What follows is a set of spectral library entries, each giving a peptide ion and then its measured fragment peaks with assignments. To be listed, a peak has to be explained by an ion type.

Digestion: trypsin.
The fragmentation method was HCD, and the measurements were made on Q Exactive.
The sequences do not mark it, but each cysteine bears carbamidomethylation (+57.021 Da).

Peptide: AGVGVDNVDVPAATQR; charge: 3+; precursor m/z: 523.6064
  175.119(184) y1
  200.139(126) a3
  228.134(88) b3
  256.166(101) int(VGV)
  285.155(59) b4
  322.179(901) y6 2+
  356.230(73) a5
  384.223(79) b5
  404.225(70) y3
  475.264(316) y4
  546.300(334) y5
  596.267(109) b7-NH3
  613.292(71) b7
  643.352(999) y6
  742.415(57) y7
  810.368(57) b9-NH3
  827.389(288) b9
  857.445(104) y8
How sure: 99%

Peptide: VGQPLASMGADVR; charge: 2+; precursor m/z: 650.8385
  101.071(556) imm. Q
  104.053(76) imm. M
  129.102(300) a2
  157.097(155) b2
  175.119(268) y1
  183.149(158) int(PL-CO)
  185.128(48) int(LA)
  186.087(95) int(GQ)
  211.144(156) int(PL)
  226.119(62) int(QP)
  257.161(95) a3
  260.107(60) int(MGA)
  274.187(514) y2
  282.181(102) int(PLA)
  285.155(294) b3
  508.764(563) y10 2+
  517.273(174) y5
  563.790(118) y11-H2O 2+
  566.330(49) b6
  648.309(117) y6
  735.344(394) y7
  806.381(408) y8
  919.468(143) y9
  1016.519(999) y10
How sure: 99%

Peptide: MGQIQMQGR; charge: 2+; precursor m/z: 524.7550
  84.045(156) imm. Q-NH3
  86.097(245) imm. L/I
  101.071(749) imm. Q
  104.053(612) imm. M
  158.092(17) y1-NH3
  161.074(51) a2
  175.119(84) y1
  186.087(193) int(GQ)
  189.070(143) b2
  214.155(61) int(QI-CO)
  232.140(172) y2
  242.149(60) int(QI)
  289.133(90) a3
  299.171(47) int(GQI)
  300.101(18) b3-NH3
  317.128(820) b3
  343.172(23) y3-NH3
  360.199(259) y3
  402.219(96) a4
  430.211(73) b4
  430.726(23) y7 2+
  450.721(19) y8-NH3 2+
  474.212(24) y4-NH3
  491.238(511) y4
  516.242(21) precursor-NH3 2+
  541.246(27) b5-NH3
  602.266(120) y5-NH3
  619.298(999) y5
  732.382(726) y6
  843.412(50) y7-NH3
  860.440(107) y7
  900.433(68) y8-NH3
  917.458(316) y8
How sure: 99%

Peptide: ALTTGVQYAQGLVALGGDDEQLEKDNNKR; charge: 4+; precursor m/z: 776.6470
  270.180(19) int(GLV)
  286.177(39) b3
  341.216(18) int(GLVA)
  363.166(28) int(QYA)
  369.212(46) b4-H2O
  426.234(20) b5-H2O
  444.243(27) b5
  525.303(35) b6-H2O
  531.299(64) y4
  543.311(58) b6
  577.613(51) y15 3+
  637.329(56) y10 2+
  646.325(42) y5
  671.371(34) b7
  694.837(55) y11 2+
  752.353(25) y12 2+
  774.420(40) y6
  780.865(191) y13 2+
  800.369(37) y14-H2O 2+
  809.376(999) y14 2+
  816.421(26) b8-H2O
  834.438(34) b8
  857.407(23) y15-NH3 2+
  865.918(460) y15 2+
  892.430(21) y16-H2O 2+
  892.928(31) y16-NH3 2+
  901.437(630) y16 2+
  903.456(63) y7
  905.473(30) b9
  906.442(41) y25 3+
  942.459(18) y17-NH3 2+
  950.969(326) y17 2+
  1007.513(32) y18 2+
  1016.544(48) y8
  1033.527(22) b10
  1036.023(153) y19 2+
  1072.538(49) b11-H2O
  1090.550(198) b11
  1100.056(50) y20 2+
  1135.573(54) y21 2+
  1144.611(17) y9
  1185.622(43) b12-H2O
  1203.634(105) b12
  1217.103(56) y22 2+
  1272.604(19) y23-NH3 2+
  1273.639(27) y10
  1373.748(30) b14
How sure: 99%